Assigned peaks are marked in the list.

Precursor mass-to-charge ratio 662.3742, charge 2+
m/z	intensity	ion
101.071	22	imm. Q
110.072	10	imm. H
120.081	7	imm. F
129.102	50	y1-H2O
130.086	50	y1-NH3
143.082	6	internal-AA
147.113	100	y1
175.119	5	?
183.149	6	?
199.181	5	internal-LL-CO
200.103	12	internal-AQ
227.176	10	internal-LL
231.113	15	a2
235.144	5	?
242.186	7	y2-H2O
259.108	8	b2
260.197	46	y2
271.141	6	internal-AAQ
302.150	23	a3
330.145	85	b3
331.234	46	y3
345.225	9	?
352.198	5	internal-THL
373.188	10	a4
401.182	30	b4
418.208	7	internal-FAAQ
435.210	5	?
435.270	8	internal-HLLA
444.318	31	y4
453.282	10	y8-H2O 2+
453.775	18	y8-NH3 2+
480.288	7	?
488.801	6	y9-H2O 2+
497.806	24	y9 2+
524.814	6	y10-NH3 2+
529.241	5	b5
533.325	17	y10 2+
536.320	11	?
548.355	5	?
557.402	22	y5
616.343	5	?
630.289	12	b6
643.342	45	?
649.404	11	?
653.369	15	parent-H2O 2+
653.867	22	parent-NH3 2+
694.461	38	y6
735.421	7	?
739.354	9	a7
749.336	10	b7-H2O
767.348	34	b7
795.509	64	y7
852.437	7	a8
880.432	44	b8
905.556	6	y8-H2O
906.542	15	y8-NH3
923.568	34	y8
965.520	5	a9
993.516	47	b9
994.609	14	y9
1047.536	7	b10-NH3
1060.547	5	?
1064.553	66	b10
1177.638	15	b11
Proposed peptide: (-17.03)-QFAAQTHLLALK, very high, 99%
Molecular formula: C62H98N16O16; Monoisotopic mass: 1322.7347 Da; Intensity explained: 90%; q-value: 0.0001; Species: Synechocystis sp.; Observed mass: 1322.734 Da

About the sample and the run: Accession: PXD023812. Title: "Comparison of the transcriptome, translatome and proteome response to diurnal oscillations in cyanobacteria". Sample species: Synechocystis sp. PCC 6803 substr. GT-I. Experimental condition: strain: PCC 6803 substrain GT-I; material: cells; medium: BG-11; setting: turbidostat photobioreactor, artificial day-night light regime, 7% CO2. The protease here was trypsin. Instrument: Q Exactive HF (fragmentation by HCD).